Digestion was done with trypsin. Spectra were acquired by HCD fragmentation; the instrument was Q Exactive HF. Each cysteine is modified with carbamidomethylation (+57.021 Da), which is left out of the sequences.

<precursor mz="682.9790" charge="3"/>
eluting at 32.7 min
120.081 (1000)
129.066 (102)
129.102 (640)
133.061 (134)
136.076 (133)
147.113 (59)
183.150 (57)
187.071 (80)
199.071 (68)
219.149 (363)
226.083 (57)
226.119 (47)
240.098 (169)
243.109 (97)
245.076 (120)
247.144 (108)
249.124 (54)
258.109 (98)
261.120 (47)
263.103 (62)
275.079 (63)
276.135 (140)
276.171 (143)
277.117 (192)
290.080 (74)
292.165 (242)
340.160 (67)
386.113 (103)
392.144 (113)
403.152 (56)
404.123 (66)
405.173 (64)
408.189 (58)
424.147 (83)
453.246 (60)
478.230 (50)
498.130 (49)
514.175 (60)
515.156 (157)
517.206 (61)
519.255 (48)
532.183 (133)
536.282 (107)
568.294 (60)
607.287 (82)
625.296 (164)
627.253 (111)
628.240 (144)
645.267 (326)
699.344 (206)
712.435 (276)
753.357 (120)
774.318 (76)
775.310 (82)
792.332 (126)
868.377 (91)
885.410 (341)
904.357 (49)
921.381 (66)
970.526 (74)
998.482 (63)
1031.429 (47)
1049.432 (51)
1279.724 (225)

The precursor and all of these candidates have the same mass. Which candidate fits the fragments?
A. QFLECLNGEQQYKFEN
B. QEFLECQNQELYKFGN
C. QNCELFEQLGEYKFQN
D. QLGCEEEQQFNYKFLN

QNCELFEQLGEYKFQN, candidate C. The matched b and y ions number 2 for A, 5 for B, 13 for C and 1 for D.

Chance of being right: 0.99
Annotated peaks: imm F at 120.08, y1 at 133.06, imm Y at 136.08, int GE at 187.07, b2-NH3 at 226.08, int EQ-H2O at 240.10, b2 at 243.11, int FE-CO at 249.12, int EQ at 258.11, y2 at 261.12, int NC at 275.08, int FQ at 276.14, int KF at 276.17, int FE at 277.12, int CE at 290.08, int YK at 292.17, b3-NH3 at 386.11, int NCE at 404.12, y3 at 408.19, int GEYK at 478.23, b4-H2O at 514.18, b4-NH3 at 515.16, int NCEL at 517.21, y4-NH3 at 519.26, b4 at 532.18, y4 at 536.28, b5-H2O at 627.25, b5-NH3 at 628.24, b5 at 645.27, y5 at 699.34, b6-H2O at 774.32, b6-NH3 at 775.31, b6 at 792.33, y7-NH3 at 868.38, y7 at 885.41, b7-NH3 at 904.36, b7 at 921.38, y8 at 998.48, b8-H2O at 1031.43, b8 at 1049.43